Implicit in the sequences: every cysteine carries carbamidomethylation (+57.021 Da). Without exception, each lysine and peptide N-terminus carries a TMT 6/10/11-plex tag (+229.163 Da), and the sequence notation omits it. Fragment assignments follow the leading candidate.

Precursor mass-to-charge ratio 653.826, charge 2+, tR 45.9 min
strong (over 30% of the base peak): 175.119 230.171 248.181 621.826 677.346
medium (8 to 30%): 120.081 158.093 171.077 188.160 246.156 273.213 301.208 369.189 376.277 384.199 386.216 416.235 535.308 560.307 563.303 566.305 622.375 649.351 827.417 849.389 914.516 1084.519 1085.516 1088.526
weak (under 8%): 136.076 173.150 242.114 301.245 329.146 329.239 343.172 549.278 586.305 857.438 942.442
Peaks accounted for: {"tag ion": 230.171, "p-CH4SO^2": 621.826, "b4": 677.346, "y1": 175.119, "b2": 416.235, "y3-NH3": 369.189, "y7-CH4SO": 827.417, "b3": 563.303, "a4": 649.351, "y1-NH3": 158.093, "y5-CH4SO": 566.305, "y3": 386.216, "a3": 535.308, "a1": 273.213, "imm F": 120.081, "b1": 301.208, "y8-CH4SO": 942.442, "b6-CH4SO": 857.438}
Best candidate: ADFNPM[+15.9949]PNR (confidence 0.99)
Modified residues: oxidation on M6
Molecular formula: C53[13C]4H88N15[15N]O17S
Theoretical neutral mass: 1305.6339 Da
Backbone bonds with an ion: 6 of 8
Observed mass: 1305.637 Da
Order taken from the database: P5-M6, P7-N8

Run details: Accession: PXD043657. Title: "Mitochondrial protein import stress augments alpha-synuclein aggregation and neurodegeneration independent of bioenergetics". Sampled organism(s): Mus musculus. Sample details: material: spinal cord, Triton X-100 insoluble fraction; extract: 0.5% Triton X-100 insoluble fraction. Proteins were digested with trypsin. Instrument used: Orbitrap Fusion Lumos.